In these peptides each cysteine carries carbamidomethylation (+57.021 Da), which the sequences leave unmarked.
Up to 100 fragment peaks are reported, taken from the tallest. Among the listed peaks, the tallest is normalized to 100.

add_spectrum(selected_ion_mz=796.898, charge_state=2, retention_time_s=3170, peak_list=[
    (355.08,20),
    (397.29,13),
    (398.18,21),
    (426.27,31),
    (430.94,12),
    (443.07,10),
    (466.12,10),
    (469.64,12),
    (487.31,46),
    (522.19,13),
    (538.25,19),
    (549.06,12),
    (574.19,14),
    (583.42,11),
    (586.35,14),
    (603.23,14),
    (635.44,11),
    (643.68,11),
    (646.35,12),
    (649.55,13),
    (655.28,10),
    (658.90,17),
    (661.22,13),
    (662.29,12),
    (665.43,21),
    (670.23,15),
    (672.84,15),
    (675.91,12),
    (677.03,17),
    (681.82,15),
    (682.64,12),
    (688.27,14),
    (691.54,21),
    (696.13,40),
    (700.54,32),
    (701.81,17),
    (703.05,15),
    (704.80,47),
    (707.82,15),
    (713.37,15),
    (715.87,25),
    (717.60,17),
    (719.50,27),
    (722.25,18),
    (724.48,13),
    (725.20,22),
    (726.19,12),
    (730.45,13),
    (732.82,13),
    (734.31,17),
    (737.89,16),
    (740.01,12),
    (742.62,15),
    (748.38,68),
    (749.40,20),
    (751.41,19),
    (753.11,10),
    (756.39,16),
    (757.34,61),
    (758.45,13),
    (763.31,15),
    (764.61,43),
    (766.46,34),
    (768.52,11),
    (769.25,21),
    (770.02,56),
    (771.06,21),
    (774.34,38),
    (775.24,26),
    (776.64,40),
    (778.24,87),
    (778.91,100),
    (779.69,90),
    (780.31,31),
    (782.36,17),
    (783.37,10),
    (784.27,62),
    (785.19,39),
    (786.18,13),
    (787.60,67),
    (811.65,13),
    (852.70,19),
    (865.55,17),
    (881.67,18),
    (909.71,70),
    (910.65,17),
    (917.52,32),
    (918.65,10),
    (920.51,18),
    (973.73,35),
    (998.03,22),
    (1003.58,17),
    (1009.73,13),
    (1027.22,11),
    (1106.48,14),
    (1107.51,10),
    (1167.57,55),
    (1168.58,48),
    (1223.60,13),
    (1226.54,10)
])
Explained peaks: 487.31 (y4); 917.52 (y8); 1167.57 (y10 +SM(+31.99)); 704.80 (y12 2+ +QI); 426.27 (b4); 763.31 (b7 +SM(+31.99)S); 1106.48 (b10 +DID); 398.18 (a4); 787.60 (parent-H2O 2+); 918.65 (y8 isotope); 1107.51 (b10 isotope); 1168.58 (y10 isotope)
Assignment: SPQISM(+31.99)SDIDLNLK, probability 30%
Precursor neutral mass: 1591.781 Da

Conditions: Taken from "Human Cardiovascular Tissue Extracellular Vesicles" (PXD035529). Conditions of this sample: organism: Homo sapiens; material: aortic valve tissue extracellular vesicles. Peptides were generated by digestion with trypsin. The instrument was Orbitrap Fusion Lumos, and the fragmentation method was CID. MS2 resolution: low (0.5 m/z tolerance).